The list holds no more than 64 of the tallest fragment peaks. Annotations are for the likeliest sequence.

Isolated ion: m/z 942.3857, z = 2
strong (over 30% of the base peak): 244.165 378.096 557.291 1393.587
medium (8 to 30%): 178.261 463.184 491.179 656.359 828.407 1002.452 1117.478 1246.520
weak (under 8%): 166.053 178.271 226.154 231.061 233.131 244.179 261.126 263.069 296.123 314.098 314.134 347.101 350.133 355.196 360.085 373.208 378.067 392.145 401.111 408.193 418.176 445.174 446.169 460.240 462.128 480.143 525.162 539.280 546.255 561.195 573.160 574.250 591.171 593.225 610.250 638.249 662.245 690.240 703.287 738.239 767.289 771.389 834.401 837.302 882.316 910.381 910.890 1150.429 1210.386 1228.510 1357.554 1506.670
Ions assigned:
mz,ion
226.15,y2-H2O+
231.06,b2+
233.13,int M[Oxidation]I-CO
244.17,y2+
261.13,int M[Oxidation]I
263.07,int DM[Oxidation]
296.12,int PSE-H2O
314.10,b3-CH4SO+
314.13,int PSE
347.10,int DC[Propionamide]G
355.20,y3-H2O+
360.09,b3-H2O+
373.21,y3+
378.10,b3+
392.15,int FED
408.19,int M[Oxidation]IF
446.17,int C[Propionamide]GDV
460.24,y4+
462.13,int DC[Propionamide]GD
463.18,a4+
491.18,b4+
539.28,y5-H2O+
557.29,y5+
574.25,b5-CH4SO+
610.25,a5+
638.25,b5+
656.36,y6+
703.29,b6-CH4SO+
767.29,b6+
771.39,y7+
828.41,y8+
882.32,b7+
910.38,precursor-CH4SO++
910.89,precursor-CH4SO++ 13C
1002.45,y9+
1117.48,y10+
1228.51,y11-H2O+
1246.52,y11+
1393.59,y12+
1506.67,y13+
Peptide call: DDM[Oxidation]IFEDC[Propionamide]GDVPSEPK 0.90
PTMs: oxidation on M3 and propionamide on C8
Formula: C78H118N18O32S2
Precursor error: -1.7 ppm
Intensity explained: 86%
Backbone bonds with an ion: 13 of 15
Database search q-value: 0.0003
Protein match: Sodium/potassium-transporting ATPase subunit beta (ATP1B1, A0A096MRZ6)
Protein positions: 119-134
Precursor neutral mass: 1882.757 Da
Order not fixed by the main ion series: P15-K16

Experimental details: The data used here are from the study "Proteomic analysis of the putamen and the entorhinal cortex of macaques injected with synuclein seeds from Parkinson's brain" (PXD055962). Sample conditions: organism: Papio (baboon). The peptides come from proteins digested with trypsin. The measurements used Orbitrap Fusion Lumos as the mass spectrometer and HCD for fragmentation.